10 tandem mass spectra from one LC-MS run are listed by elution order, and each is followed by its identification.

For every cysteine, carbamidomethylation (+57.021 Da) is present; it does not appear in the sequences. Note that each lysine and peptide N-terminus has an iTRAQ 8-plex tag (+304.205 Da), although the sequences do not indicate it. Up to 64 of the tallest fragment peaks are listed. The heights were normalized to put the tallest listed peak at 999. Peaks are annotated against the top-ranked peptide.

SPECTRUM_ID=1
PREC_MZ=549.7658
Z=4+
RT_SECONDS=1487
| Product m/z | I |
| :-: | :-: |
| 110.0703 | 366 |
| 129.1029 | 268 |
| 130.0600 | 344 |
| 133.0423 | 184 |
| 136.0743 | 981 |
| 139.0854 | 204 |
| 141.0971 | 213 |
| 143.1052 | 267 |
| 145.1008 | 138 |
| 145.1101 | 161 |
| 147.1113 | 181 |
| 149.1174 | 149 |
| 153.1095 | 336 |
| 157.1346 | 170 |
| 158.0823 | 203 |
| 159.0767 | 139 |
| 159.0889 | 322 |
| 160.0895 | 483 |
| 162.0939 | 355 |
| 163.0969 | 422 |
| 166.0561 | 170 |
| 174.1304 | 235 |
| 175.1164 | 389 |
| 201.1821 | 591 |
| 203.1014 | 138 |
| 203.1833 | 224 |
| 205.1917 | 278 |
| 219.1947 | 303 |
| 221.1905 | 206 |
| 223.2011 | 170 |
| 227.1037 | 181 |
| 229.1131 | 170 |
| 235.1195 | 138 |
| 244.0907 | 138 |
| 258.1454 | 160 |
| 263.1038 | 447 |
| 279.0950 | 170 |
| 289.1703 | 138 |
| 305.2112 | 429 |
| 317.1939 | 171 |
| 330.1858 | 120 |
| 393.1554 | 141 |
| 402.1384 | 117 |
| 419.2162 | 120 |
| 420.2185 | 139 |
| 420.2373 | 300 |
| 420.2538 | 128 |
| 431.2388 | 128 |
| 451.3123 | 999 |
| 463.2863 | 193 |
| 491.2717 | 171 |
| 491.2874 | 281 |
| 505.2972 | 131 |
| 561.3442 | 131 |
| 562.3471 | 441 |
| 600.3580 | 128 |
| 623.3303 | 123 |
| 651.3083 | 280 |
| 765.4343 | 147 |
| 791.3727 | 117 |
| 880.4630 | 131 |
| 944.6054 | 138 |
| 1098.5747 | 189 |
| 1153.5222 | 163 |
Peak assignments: 451.3123: y1; 136.0743: immonium Y; 562.3471: y2-NH3; 305.2112: cleaved tag; 159.0889: immonium W; 491.2874: b1; 651.3083: b2; 463.2863: a1; 133.0423: immonium C(cam); 1153.5222: b7; 765.4343: y4; 880.4630: y5; 623.3303: a2; 791.3727: b4-H2O
Matches: {"WCGTTENYDADQK": "90%"}
Modified residues: only the fixed ones
Mass error: -3.3 ppm
Stretches of unproven order: G3-N7, A10-Q12

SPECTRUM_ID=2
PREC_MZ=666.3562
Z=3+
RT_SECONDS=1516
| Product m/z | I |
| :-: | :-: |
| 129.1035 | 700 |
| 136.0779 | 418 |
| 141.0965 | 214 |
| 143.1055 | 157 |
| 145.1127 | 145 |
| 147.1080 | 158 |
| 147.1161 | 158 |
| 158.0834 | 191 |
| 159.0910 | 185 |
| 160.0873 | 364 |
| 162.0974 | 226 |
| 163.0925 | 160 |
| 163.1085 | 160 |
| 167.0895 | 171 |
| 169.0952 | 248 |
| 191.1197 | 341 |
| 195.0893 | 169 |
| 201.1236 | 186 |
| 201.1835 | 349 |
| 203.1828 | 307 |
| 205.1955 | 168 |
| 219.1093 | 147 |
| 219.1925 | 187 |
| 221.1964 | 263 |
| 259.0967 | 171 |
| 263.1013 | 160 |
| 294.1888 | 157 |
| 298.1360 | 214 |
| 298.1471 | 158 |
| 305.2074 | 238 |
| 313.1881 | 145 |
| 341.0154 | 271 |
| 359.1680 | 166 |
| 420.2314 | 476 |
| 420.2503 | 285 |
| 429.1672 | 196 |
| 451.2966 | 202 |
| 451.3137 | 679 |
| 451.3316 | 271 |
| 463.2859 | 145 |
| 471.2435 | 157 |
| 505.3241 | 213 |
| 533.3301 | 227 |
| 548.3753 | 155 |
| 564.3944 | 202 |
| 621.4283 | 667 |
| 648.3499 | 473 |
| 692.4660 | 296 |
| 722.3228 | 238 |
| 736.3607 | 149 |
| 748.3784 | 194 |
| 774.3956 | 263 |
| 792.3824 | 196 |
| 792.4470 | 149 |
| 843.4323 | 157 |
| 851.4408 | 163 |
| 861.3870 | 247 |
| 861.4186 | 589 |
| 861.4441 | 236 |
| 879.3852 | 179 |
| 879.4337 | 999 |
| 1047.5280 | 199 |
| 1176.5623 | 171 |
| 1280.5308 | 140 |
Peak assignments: 879.4337: b6; 451.3137: y1; 621.4283: y3; 861.4186: b6-H2O; 420.2314: b1; 648.3499: b3; 692.4660: y4; 774.3956: b5-H2O; 533.3301: b2; 505.3241: a2; 564.3944: y2; 1047.5280: b8; 1176.5623: b9; 851.4408: a6
Matches: {"DIDSGSPAEEAGLK": "99%"}
Modified residues: only the fixed ones
Mass error: -5.3 ppm
Stretches of unproven order: S4-S6, P7-A8

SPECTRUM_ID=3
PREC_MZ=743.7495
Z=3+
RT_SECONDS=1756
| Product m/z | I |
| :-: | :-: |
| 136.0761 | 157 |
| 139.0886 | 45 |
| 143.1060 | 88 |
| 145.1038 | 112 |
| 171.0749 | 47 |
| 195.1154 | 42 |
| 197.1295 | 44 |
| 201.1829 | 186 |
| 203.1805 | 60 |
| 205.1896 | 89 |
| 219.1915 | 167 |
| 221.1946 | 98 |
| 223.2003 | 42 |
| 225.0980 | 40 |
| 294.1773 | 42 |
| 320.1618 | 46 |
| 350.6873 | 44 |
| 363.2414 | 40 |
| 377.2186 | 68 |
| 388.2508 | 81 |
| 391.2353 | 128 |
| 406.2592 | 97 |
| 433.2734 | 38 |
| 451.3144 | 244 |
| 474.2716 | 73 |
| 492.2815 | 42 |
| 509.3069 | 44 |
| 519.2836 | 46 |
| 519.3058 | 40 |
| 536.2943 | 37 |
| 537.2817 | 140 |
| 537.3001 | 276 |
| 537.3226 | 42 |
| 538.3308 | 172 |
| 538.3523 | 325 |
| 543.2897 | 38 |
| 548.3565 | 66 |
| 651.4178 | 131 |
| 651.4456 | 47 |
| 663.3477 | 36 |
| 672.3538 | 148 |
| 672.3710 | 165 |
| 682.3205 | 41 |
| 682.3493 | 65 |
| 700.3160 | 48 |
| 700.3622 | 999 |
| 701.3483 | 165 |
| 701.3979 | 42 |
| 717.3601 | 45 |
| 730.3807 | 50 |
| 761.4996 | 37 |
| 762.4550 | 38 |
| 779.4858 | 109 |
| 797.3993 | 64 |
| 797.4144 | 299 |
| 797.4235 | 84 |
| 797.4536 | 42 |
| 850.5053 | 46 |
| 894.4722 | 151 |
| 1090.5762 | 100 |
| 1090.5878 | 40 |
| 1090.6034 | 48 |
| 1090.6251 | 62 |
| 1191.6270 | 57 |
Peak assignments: 700.3622: b3; 538.3523: y2; 797.4144: b4; 537.3001: b2; 451.3144: y1; 672.3710: a3; 136.0761: immonium Y; 894.4722: b5; 391.2353: int(PPPV); 779.4858: y4; 406.2592: b1; 682.3493: b3-H2O; 1191.6270: b8; 651.4456: y3; 519.2836: b2-H2O; 197.1295: int(PV); 509.3069: a2; 492.2815: int(PPPVT); 1090.5878: b7; 762.4550: y4-NH3
Matches: {"TMYPPPVTSTAQLSK": "99%"}
Modified residues: only the fixed ones
Mass error: -3.1 ppm
Stretches of unproven order: P6-V7, S9-A11

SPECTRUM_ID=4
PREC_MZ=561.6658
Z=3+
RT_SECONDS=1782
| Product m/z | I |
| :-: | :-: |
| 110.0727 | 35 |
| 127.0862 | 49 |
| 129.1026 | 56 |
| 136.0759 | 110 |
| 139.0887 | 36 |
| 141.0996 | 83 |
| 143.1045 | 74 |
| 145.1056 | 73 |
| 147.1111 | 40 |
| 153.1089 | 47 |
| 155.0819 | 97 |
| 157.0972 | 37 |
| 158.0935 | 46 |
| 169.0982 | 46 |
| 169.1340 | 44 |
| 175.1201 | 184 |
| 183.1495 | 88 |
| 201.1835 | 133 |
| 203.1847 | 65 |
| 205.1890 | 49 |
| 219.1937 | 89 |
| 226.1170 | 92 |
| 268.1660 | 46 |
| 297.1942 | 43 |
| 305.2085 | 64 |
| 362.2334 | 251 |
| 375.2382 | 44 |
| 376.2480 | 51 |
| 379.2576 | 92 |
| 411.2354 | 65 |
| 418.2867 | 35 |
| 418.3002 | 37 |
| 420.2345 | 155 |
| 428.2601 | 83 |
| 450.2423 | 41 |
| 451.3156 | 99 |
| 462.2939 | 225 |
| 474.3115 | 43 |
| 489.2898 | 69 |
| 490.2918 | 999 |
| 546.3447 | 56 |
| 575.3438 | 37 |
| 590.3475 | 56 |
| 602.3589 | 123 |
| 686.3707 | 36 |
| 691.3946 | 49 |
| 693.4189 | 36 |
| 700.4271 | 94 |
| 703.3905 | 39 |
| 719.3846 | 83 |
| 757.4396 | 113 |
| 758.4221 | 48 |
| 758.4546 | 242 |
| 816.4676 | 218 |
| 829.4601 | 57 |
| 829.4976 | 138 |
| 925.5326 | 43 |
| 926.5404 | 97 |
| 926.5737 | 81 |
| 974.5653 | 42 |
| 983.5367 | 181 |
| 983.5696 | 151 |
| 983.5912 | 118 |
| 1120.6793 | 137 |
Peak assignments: 490.2918: b2; 362.2334: b1; 758.4546: y7; 462.2939: a2; 175.1201: y1; 983.5696: y10; 829.4976: y8; 602.3589: y5; 757.4396: b5; 926.5404: y9; 155.0819: int(GP); 700.4271: b4; 226.1170: int(QP); 129.1026: int(GV-CO); 127.0862: int(GP-CO); 268.1660: int(PLG); 169.0982: int(PA); 158.0935: y1-NH3; 375.2382: y3; 925.5326: b7; 474.3115: y4; 157.0972: int(GV)
Matches: {"GQPLGPAGVQVSLR": "99%"}
Modified residues: only the fixed ones
Mass error: -1.6 ppm
Stretches of unproven order: P3-L4, G8-V9, S12-L13

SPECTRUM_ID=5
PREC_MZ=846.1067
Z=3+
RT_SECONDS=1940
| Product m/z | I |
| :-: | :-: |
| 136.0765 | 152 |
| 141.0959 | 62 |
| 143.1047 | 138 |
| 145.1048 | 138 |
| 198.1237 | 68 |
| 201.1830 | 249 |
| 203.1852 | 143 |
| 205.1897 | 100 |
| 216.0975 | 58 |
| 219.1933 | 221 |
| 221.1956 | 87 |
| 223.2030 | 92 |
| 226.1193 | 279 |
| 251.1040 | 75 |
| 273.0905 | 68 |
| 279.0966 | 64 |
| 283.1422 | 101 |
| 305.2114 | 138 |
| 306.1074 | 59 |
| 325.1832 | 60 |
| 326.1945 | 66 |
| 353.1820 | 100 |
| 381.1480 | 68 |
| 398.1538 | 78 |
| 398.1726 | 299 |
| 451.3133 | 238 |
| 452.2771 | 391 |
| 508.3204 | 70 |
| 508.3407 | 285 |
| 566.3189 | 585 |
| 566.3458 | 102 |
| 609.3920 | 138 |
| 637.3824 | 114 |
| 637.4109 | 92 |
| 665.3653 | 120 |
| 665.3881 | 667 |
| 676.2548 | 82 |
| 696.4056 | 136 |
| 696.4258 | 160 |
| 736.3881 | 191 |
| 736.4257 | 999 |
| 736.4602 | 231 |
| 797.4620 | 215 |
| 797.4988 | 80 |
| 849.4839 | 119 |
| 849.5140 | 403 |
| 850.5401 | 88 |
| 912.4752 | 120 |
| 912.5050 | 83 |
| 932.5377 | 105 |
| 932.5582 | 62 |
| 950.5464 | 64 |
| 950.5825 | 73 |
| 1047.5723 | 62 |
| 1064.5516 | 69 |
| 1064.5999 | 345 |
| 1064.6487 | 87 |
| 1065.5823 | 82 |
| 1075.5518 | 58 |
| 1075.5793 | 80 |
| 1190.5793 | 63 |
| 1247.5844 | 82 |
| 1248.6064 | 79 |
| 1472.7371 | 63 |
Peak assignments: 736.4257: b4; 665.3881: b3; 566.3189: b2; 849.5140: b5; 452.2771: b1; 1064.5999: b7; 508.3407: y2; 226.1193: int(PQ); 451.3133: y1; 797.4620: y5; 696.4258: y4; 136.0765: immonium Y; 609.3920: y3; 305.2114: cleaved tag; 637.3824: a3; 912.5050: y6; 676.2548: int(PQGDYD); 1247.5844: y9; 198.1237: int(PQ-CO); 279.0966: int(DY); 950.5464: b6; 1472.7371: y11; 1190.5793: y8; 932.5582: b6-H2O; 1047.5723: b7-NH3; 216.0975: int(TN); 1075.5518: y7
Matches: {"FNVAITNPQGDYDTSTGK": "99%"}
Modified residues: only the fixed ones
Mass error: -3.3 ppm
Stretches of unproven order: P8-Q9

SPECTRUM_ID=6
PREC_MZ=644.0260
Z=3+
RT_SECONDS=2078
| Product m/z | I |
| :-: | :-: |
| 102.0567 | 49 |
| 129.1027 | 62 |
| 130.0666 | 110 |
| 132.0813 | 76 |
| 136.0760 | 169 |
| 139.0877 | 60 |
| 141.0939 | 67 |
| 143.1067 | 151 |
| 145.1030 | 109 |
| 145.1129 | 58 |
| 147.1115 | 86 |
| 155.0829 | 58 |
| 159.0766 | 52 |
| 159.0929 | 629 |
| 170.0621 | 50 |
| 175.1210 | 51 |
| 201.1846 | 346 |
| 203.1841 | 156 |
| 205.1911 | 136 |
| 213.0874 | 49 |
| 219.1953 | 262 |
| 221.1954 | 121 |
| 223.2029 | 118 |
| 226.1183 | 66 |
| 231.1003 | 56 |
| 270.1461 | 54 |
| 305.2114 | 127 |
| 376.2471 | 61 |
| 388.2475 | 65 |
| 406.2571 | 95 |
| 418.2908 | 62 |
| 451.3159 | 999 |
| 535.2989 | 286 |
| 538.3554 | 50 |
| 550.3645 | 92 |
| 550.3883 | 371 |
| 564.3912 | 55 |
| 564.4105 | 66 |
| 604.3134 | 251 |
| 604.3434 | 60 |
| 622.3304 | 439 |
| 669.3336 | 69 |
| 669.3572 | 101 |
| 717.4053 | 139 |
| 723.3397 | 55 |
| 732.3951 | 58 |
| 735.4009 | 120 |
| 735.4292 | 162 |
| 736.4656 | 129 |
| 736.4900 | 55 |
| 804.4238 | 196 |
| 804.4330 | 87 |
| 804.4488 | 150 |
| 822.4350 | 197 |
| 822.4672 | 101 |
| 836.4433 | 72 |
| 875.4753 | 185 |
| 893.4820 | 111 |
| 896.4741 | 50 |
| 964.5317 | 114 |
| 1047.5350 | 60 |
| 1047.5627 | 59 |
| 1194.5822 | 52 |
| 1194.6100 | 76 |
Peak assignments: 451.3159: y1; 159.0929: immonium W; 622.3304: b3; 550.3883: y2; 535.2989: b2; 604.3134: b3-H2O; 822.4350: b5; 875.4753: b6-H2O; 735.4292: b4; 717.4053: b4-H2O; 736.4656: y3; 305.2114: cleaved tag; 964.5317: b7; 893.4820: b6; 406.2571: b1; 804.4330: b5-H2O; 1194.6100: b9; 1047.5627: b8-H2O; 159.0766: int(SA)
Matches: {"TESISAATEWVK": "99%"}
Modified residues: only the fixed ones
Mass error: -5.5 ppm
Stretches of unproven order: T8-E9

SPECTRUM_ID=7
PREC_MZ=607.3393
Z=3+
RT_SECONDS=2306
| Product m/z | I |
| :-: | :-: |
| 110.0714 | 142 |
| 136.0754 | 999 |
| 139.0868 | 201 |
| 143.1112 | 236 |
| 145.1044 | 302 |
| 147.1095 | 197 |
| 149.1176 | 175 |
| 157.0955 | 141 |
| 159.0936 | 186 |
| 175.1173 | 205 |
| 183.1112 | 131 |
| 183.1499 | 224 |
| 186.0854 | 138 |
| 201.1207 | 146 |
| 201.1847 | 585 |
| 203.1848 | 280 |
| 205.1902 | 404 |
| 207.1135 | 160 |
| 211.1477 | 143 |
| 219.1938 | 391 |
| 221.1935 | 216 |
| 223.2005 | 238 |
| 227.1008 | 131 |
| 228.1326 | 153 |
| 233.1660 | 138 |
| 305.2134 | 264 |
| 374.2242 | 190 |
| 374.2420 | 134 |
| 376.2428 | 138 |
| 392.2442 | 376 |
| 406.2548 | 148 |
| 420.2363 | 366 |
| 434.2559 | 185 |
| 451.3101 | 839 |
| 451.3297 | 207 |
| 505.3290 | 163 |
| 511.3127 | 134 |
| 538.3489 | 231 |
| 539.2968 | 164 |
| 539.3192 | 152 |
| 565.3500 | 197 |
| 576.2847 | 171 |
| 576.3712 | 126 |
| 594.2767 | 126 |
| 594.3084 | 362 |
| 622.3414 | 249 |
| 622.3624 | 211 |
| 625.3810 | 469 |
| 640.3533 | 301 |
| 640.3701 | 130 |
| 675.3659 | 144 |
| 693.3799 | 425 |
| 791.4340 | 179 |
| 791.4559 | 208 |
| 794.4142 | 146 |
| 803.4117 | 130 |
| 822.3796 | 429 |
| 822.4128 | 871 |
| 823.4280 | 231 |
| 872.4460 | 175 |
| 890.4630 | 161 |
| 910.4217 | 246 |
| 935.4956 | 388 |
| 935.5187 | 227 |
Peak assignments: 822.4128: b5; 451.3101: y1; 625.3810: y3; 693.3799: b4; 935.4956: b6; 392.2442: a1; 420.2363: b1; 594.3084: b3; 305.2134: cleaved tag; 538.3489: y2; 576.2847: b3-H2O; 794.4142: a5; 675.3659: b4-H2O; 374.2420: int(LFL)
Matches: {"DSSVELFLSSK": "90%"}
Modified residues: only the fixed ones
Mass error: -12.5 ppm
Stretches of unproven order: F7-L8

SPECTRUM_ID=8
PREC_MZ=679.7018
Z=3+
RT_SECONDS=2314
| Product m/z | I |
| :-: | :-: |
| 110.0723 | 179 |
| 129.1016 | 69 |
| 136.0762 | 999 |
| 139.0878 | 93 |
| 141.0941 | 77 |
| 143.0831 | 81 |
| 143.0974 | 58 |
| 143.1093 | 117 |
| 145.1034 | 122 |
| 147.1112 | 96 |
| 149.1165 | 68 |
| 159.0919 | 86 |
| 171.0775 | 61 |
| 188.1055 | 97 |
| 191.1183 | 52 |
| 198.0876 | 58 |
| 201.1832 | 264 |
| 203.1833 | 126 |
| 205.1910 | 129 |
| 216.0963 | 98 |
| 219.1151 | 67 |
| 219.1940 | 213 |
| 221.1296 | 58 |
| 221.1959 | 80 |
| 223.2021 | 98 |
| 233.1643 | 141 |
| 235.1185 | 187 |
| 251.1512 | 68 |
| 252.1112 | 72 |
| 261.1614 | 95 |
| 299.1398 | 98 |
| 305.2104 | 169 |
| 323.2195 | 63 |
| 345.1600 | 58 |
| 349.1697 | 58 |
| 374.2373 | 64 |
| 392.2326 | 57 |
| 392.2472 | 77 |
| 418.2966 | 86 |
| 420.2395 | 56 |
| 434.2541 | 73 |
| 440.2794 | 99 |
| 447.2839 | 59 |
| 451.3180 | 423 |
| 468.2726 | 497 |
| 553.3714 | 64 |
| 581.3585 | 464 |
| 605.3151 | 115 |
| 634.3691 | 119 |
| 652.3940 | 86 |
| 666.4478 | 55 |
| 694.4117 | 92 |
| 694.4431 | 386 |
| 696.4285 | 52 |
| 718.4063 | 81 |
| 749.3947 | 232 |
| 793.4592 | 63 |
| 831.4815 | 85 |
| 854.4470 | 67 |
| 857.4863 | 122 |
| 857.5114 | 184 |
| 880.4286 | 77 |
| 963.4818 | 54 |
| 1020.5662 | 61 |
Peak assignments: 136.0762: immonium Y; 468.2726: b1; 581.3585: b2; 451.3180: y1; 694.4431: b3; 749.3947: y4-H2O; 857.5114: b4; 305.2104: cleaved tag; 440.2794: a1; 652.3940: y3; 854.4470: y5; 553.3714: a2; 1020.5662: b5; 666.4478: a3
Matches: {"YLLYYYSDSNK": "90%"}
Modified residues: only the fixed ones
Mass error: +5.9 ppm
Stretches of unproven order: S7-D8, S9-N10

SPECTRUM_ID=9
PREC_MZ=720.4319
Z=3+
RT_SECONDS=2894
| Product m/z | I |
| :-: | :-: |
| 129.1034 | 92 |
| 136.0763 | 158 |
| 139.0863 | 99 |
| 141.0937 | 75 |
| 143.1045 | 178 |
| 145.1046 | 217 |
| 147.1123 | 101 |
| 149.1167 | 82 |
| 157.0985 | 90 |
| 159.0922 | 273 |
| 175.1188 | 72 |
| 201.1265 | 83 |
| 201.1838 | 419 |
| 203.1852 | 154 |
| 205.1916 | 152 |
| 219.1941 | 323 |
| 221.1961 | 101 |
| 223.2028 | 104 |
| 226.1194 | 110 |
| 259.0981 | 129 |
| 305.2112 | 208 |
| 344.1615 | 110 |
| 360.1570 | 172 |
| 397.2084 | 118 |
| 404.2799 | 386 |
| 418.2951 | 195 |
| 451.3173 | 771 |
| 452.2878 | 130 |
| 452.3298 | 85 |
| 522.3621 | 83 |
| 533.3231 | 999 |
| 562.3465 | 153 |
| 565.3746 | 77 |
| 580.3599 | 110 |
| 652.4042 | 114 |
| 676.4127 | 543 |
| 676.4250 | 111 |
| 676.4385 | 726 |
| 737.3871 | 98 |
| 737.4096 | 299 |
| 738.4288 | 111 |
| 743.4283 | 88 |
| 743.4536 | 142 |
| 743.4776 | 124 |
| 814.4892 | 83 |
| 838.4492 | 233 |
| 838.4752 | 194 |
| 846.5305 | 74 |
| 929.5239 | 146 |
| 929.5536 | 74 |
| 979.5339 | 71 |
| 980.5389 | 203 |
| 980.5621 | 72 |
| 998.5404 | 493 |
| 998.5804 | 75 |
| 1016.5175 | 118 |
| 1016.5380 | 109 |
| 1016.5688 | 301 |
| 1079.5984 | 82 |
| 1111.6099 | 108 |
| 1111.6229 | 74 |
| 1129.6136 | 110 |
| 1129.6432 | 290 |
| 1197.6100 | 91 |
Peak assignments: 533.3231: b2; 451.3173: y1; 998.5404: b7-H2O; 404.2799: b1; 1016.5688: b7; 1129.6432: b8; 305.2112: cleaved tag; 562.3465: y2-NH3; 929.5239: b6; 743.4536: b4; 397.2084: int(PLAD); 676.4250: y3; 814.4892: b5; 846.5305: y5; 1111.6229: b8-H2O
Matches: {"VEPLADSLLAGIPQK": "99%"}
Modified residues: only the fixed ones
Mass error: -3.9 ppm
Stretches of unproven order: P3-L4, L9-A10, G11-I12, P13-Q14

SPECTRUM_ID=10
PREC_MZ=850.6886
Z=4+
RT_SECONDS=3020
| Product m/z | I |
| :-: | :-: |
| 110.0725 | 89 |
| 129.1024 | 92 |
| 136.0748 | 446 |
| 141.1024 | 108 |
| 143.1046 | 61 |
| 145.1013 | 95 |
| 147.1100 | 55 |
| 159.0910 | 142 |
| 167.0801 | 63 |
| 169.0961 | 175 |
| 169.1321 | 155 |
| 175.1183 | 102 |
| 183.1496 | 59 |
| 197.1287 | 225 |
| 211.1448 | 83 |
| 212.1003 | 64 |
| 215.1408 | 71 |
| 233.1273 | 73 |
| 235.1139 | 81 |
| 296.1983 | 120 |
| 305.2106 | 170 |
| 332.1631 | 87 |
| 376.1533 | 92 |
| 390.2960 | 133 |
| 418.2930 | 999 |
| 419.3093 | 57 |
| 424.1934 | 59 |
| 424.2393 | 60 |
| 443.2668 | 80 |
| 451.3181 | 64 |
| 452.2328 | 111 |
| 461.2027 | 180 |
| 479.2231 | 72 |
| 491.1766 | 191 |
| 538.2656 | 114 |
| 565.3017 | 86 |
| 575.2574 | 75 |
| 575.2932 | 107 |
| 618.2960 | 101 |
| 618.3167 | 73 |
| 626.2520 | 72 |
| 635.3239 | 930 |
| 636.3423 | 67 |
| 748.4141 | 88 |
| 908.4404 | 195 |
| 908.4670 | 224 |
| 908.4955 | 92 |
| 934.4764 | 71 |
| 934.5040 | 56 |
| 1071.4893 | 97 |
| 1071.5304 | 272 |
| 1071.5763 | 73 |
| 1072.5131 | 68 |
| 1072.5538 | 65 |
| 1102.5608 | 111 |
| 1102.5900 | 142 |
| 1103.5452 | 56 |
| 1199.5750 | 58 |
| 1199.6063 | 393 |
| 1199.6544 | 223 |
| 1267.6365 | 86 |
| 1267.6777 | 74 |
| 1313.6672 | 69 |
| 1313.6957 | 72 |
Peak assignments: 418.2930: b1; 635.3239: y5; 136.0748: immonium Y; 1071.5304: b6; 197.1287: int(PV); 908.4670: b5; 1199.6544: y10; 491.1766: int(PYDD); 461.2027: int(PAYE); 169.0961: int(PA); 305.2106: cleaved tag; 169.1321: int(PV-CO); 159.0910: immonium W; 1102.5900: y9; 390.2960: a1; 296.1983: int(PVV); 538.2656: y4; 141.1024: int(PA-CO); 175.1183: y1; 618.2960: y5-NH3; 110.0725: immonium H; 748.4141: y6; 1267.6365: b8; 211.1448: int(LP); 443.2668: int(PVVF); 934.4764: y7; 1313.6672: y11; 212.1003: int(NP); 183.1496: int(LP-CO); 424.1934: y3-NH3
Matches: {"IPYDDYPVVFLPAYENPPAWIPPHER": "90%"}
Modified residues: only the fixed ones
Mass error: -0.9 ppm
Stretches of unproven order: P2-D5, P7-V8, V9-E15, P18-A19, P23-E25

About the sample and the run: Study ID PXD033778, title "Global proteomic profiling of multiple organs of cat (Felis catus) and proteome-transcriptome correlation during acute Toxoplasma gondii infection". Sample from Felis catus. The sample: time: 7 days post-infection. enzyme=trypsin. Source instrument: TripleTOF 5600.